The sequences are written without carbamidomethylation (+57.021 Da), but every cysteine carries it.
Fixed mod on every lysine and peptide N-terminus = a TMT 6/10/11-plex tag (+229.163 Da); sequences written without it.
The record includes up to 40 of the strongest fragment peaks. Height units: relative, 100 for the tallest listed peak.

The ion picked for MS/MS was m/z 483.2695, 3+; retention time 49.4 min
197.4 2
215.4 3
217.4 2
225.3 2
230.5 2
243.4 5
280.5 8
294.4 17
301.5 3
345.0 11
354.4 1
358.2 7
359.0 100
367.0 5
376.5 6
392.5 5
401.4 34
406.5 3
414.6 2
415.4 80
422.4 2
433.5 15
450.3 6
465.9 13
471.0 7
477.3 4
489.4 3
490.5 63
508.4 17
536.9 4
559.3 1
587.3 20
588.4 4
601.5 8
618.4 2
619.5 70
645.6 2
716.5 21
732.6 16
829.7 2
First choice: GYHEIEGGK
Reliability: high, 99%
Elemental formula: C59[13C]8H104N14[15N]2O19
Precursor mass error: -0.4 ppm
Explained intensity: 80%
Cleavages seen: 7 of 8
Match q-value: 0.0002
Species: Paratrimastix pyriformis
Neutral mass: 1446.787 Da
Interpreted peaks: 294.4 = b3^2 | 359.0 = b4^2 | 367.0 = y5^2 | 376.5 = y1 | 406.5 = b5-H2O^2 | 415.4 = b5^2 or y2-H2O | 433.5 = y2 | 450.3 = b2 | 471.0 = b6-H2O^2 | 490.5 = y3 | 508.4 = b7^2 | 536.9 = b8^2 | 587.3 = b3 | 588.4 = b3 M+1 | 601.5 = y4-H2O | 619.5 = y4 | 716.5 = b4 | 732.6 = y5 | 829.7 = b5

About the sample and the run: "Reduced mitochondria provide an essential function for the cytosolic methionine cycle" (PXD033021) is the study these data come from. The sample under study is from Paratrimastix pyriformis. Sample conditions: material: cells; tmt channels: differential centrifugation subcellular fractions (LOPIT). The digesting enzyme was trypsin. Spectra from Orbitrap Fusion, fragmentation method CID. Fragments were measured at unit resolution, so match them within 0.5 m/z.